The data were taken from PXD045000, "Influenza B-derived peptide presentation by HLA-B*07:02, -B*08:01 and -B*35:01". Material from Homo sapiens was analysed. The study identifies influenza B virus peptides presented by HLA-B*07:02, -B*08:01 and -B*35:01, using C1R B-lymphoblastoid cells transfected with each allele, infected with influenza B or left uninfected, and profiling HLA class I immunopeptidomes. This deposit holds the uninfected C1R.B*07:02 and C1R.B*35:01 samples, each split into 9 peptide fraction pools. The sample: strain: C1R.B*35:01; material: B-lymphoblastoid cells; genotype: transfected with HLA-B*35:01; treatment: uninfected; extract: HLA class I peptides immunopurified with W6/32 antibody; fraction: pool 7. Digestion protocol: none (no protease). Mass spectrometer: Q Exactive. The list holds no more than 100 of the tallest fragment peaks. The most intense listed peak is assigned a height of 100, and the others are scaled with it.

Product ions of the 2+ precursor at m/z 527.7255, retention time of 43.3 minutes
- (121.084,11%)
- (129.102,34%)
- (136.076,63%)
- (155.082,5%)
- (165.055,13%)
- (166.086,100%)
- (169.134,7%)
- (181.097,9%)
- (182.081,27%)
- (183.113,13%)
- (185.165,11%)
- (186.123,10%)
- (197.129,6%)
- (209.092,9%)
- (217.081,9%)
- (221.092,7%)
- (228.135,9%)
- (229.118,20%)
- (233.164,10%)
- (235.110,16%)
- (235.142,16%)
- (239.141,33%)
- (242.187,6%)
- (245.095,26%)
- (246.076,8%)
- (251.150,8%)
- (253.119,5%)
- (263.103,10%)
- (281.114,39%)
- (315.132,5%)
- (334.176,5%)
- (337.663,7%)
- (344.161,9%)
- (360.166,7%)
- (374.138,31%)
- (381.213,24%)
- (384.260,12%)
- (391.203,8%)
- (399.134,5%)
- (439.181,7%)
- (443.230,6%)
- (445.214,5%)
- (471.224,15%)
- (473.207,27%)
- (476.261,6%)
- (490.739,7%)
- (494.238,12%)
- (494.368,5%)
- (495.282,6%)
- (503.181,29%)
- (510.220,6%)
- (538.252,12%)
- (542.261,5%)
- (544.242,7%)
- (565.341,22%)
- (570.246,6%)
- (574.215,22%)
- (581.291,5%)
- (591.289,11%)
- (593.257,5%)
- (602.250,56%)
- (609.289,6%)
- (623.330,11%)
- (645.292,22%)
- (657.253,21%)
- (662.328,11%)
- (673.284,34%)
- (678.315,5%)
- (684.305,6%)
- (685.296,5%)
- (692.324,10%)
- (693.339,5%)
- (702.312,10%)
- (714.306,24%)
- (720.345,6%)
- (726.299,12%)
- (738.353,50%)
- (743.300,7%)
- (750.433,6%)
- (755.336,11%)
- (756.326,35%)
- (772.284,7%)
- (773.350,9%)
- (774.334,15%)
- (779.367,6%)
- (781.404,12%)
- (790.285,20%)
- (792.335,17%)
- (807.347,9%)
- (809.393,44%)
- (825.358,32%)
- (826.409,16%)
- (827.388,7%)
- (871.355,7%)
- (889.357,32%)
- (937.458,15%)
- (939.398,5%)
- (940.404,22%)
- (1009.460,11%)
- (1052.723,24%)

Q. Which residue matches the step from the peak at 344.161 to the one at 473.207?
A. The residue mass of glutamate (E) is 129.043, which matches the gap of 129.046.

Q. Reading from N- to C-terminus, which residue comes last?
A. F, phenylalanine.

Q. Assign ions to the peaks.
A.
- 166.086: y1
- 281.114: y2
- 197.129: b2
- 344.161: b3
- 473.207: b4
- 602.250: b5
- 673.284: b6
- 774.334: b7
- 889.357: b8
- 263.103: y2-H2O
- 538.252: b5-CH4SO
- 609.289: b6-CH4SO
- 756.326: b7-H2O
- 825.358: b8-CH4SO
- 871.355: b8-H2O
- 169.134: a2
- 445.214: a4
- 645.292: a6
- 374.138: int. PM(+15.99)E
- 503.181: int. PM(+15.99)EE
- 574.215: int. PM(+15.99)EEA

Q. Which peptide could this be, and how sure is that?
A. VPM(+15.99)EEATDF - near certain

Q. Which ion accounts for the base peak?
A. The m/z 166.086 peak is y1, meaning the last residue (F), charge 1+.

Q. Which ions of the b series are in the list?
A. b2, b3, b4, b5, b6, b7 and b8.